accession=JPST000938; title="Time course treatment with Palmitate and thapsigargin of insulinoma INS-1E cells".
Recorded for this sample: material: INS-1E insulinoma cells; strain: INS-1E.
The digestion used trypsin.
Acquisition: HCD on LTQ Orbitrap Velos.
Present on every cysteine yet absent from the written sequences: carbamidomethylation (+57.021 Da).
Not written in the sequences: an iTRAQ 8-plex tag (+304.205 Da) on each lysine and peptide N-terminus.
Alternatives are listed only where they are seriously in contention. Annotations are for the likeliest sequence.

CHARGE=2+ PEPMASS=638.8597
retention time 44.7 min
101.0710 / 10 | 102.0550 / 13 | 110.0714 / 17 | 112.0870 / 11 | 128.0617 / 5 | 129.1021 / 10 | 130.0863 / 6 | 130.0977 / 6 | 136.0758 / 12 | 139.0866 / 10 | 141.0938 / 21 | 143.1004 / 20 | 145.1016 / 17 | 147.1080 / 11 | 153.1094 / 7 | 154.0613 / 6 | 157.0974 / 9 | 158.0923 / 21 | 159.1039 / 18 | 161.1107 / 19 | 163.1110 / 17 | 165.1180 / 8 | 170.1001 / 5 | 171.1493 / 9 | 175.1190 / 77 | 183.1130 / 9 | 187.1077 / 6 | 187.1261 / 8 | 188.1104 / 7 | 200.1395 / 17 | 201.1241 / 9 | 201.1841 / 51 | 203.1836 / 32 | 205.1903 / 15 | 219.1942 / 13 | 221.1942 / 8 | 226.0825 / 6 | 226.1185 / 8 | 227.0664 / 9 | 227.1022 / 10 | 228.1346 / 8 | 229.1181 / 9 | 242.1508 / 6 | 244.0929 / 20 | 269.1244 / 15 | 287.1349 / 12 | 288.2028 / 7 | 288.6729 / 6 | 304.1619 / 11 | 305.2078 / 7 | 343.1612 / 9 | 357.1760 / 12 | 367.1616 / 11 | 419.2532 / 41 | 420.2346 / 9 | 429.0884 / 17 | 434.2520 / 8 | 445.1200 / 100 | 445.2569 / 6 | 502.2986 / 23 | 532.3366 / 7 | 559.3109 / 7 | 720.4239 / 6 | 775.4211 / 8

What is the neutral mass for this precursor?
The neutral mass is 1275.705 Da, from (m/z − 1.00728) × 2.

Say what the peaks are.
101.0710	imm(Q)
102.0550	imm(E)
112.0870	imm(R-NH3)
158.0923	y1-NH3
175.1190	y1
287.1349	y2-NH3
304.1619	y2
305.2078	tag ion
343.1612	internal QDV
357.1760	internal LQD
419.2532	b1
502.2986	y4
532.3366	b2
775.4211	b4

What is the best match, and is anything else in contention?
NLQDVVER
Posterior probability: 99%

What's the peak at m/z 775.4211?
The m/z 775.4211 peak is b4, meaning the first 4 residues (NLQD), charge 1+.

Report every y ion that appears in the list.
y1, y2 and y4.

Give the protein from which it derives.
DNA ligase (Lig3, A6HHE1, Rattus norvegicus), residues 448 to 455 (shared; other genes: 1).

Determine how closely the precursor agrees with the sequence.
We calculate m/z 638.8618, so the error is -3.2 ppm.